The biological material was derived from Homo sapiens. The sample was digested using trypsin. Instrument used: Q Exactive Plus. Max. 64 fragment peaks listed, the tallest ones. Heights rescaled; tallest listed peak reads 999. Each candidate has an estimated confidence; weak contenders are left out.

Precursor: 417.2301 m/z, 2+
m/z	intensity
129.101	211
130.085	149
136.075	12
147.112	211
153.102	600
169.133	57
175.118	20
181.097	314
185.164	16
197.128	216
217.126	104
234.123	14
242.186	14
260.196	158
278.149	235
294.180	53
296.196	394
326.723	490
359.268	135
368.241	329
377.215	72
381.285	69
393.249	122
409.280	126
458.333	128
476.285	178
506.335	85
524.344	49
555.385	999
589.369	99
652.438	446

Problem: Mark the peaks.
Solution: 147.112 (y1), 260.196 (y2), 359.268 (y3), 458.333 (y4), 555.385 (y5), 652.438 (y6), 326.723 (y6++), 129.101 (y1-H2O), 130.085 (y1-NH3), 242.186 (y2-H2O), 181.097 (b2-H3PO4), 278.149 (b3-H3PO4), 377.215 (b4-H3PO4), 476.285 (b5-H3PO4), 589.369 (b6-H3PO4), 368.241 (parent-H3PO4++), 169.133 (internal PV-CO), 197.128 (internal PV), 294.180 (internal PPV), 296.196 (internal PVV), 393.249 (internal PPVV), 409.280 (internal PVVI), 506.335 (internal PPVVI)

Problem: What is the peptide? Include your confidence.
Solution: T[+79.9663]PPVVIK (prob. 99%)

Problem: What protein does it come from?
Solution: Synapse-associated protein 1 (SYAP1, Q96A49), residues 248 to 254.

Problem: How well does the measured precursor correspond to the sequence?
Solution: -0.4 ppm, based on a calculated m/z of 417.2303.

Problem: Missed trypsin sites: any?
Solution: None were missed.